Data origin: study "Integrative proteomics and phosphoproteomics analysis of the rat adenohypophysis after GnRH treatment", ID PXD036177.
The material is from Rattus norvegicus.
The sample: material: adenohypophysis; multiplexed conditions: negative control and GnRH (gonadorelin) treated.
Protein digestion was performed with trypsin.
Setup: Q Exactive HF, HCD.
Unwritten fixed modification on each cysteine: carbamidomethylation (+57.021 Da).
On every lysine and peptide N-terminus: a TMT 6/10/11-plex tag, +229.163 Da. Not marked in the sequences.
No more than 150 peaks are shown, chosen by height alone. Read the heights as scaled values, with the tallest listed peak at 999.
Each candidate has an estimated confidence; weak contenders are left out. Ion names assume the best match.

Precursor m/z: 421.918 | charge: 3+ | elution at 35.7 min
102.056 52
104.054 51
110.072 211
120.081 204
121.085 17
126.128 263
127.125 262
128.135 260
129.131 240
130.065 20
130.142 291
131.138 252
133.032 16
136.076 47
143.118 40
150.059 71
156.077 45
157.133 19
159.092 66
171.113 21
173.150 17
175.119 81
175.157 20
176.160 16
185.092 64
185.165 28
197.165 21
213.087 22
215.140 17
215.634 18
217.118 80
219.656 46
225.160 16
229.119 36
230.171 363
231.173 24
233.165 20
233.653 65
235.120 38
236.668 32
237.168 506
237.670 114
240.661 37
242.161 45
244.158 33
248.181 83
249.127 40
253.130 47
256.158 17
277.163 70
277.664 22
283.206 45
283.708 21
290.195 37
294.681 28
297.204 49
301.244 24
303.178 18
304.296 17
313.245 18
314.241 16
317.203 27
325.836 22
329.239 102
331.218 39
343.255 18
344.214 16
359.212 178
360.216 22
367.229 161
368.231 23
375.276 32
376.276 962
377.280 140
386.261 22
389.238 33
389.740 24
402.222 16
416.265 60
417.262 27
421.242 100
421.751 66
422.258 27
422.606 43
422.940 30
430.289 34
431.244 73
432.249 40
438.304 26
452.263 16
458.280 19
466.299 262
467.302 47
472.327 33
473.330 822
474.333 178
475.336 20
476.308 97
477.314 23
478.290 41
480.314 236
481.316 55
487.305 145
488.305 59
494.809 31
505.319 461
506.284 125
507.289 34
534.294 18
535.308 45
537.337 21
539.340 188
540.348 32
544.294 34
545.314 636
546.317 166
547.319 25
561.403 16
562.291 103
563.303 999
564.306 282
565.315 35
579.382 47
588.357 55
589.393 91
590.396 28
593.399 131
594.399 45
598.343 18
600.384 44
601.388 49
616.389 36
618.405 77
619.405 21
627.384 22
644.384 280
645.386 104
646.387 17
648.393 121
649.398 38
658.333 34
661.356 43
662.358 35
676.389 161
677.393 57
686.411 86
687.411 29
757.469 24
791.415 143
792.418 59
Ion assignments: 376.276 -> y1 +K; 473.330 -> y2 +P; 237.168 -> y2^2+; 588.357 -> y3 +D; 294.681 -> y3^2+; 359.212 -> b1 +E; 506.284 -> b2 +F; 563.303 -> b3 +G; 676.389 -> b4 +I; 791.415 -> b5 +D; 331.218 -> a1; 478.290 -> a2; 535.308 -> a3; 648.393 -> a4; 143.118 -> int(GI-CO); 171.113 -> int(GI); 185.092 -> int(DP-CO); 213.087 -> int(DP); 229.119 -> int(ID); 102.056 -> immonium E; 120.081 -> immonium F; 230.171 -> tag ion; 126.128 -> tag reporter; 127.125 -> tag reporter; 128.135 -> tag reporter; 129.131 -> tag reporter; 130.142 -> tag reporter; 131.138 -> tag reporter; 121.085 -> immonium F 13C; 231.173 -> tag ion 13C; 237.670 -> y2^2+ 13C; 360.216 -> b1 13C; 377.280 -> y1 13C; 474.333 -> y2 13C; 475.336 -> y2 13C2; 507.289 -> b2 13C; 564.306 -> b3 13C; 649.398 -> a4 13C; 677.393 -> b4 13C; 792.418 -> b5 13C
Call: EFGIDPK
Confidence: 0.95
Lower-ranked matches: none close
Modifications: only the fixed ones | Formula: C53[13C]8H96N10[15N]2O16 | Protein match: Glucose-6-phosphate isomerase (Gpi, Q6P6V0) | Protein positions: 255-261 | Species: Rattus norvegicus | Stretches of unproven order: none